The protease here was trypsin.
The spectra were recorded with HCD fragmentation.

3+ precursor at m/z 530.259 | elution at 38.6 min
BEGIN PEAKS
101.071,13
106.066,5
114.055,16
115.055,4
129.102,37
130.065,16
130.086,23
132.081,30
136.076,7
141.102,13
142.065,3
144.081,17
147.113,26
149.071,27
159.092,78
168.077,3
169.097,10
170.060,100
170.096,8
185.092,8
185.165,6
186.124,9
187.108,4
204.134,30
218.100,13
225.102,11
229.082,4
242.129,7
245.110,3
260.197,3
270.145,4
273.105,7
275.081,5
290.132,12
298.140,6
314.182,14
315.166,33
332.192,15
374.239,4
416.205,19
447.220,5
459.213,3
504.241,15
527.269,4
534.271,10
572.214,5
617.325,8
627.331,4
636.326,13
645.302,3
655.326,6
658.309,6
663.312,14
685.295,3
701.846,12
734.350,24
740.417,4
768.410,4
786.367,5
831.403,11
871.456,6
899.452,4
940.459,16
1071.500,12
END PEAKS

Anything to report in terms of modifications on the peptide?
Negative.

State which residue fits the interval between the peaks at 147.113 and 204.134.
Observed 57.021, residue mass 57.021, matched to glycine (G).

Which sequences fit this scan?
WMGNRAQQLGDQGK [almost certain, 99%]

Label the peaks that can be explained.
y1+ +K (147.113), y2+ +G (204.134), y3+ +Q (332.192), y4+ +D (447.220), y5+ +G (504.241), y6+ +L (617.325), y12++ (636.326), y13++ +M (701.846), y1-H2O+ (129.102), y1-NH3+ (130.086), y2-H2O+ (186.124), y2-NH3+ (187.108), y3-H2O+ (314.182), y3-NH3+ (315.166), a2+ (290.132), int(MGNR) (459.213), immonium Q (101.071), immonium W (159.092)

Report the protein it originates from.
Phosphopentomutase (Pgm2, Q7TSV4), residues 412 to 425.

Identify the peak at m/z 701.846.
At m/z 701.846 the ion is y13++, which denotes the last 13 residues (MGNRAQQLGDQGK), charge 2+.